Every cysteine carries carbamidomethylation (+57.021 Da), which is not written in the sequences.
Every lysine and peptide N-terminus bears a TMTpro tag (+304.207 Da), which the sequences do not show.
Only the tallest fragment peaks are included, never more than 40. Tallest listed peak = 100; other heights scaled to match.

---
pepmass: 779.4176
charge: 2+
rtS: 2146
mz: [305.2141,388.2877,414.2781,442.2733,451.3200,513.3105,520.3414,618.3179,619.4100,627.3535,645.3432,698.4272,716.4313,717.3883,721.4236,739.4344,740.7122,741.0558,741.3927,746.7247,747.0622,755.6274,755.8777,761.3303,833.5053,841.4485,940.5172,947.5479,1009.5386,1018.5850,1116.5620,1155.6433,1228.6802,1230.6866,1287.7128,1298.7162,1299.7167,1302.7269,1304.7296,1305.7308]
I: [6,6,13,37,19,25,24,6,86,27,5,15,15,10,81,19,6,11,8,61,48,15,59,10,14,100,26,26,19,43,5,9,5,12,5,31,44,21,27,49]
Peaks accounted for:
ion	m/z
y1	451.3200
y2	618.3179
y3	717.3883
y7	1116.5620
b1	442.2733
b2	513.3105
b3	627.3535
b5	841.4485
b6	940.5172
y2-H3PO4	520.3414
y3-H3PO4	619.4100
y5-H3PO4	833.5053
y6-H3PO4	947.5479
y7-H3PO4	1018.5850
b7-H3PO4	1009.5386
a1	414.2781
intact tag	305.2141
First choice: HANVDVS[Phospho]K
Probability: 99%
Alternatives: none
PTMs: phosphorylation on S7; Precursor mass error: -0.2 ppm; Backbone bonds with an ion: 6 of 7; Protein's organism: Plasmodium falciparum; Observed mass: 1556.821 Da; Residues whose order the peaks leave open: V4-D5

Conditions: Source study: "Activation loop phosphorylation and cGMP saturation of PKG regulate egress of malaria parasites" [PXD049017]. Sample origin: Plasmodium falciparum 3D7. Sample conditions: strain: 3D7; material: schizonts; treatment: compound 2 for 2 h then washout for 15 min; extract: phosphopeptides (SMOAC TiO2 and Fe-NTA), high pH reversed-phase fraction; tmt mix: PKG-GFP control, pkg T695A and pkg T695E lines (rapamycin treated), 3 biological x 2 technical replicates; fraction: 4. The peptides result from digestion with trypsin. These are CID spectra acquired on Orbitrap Eclipse.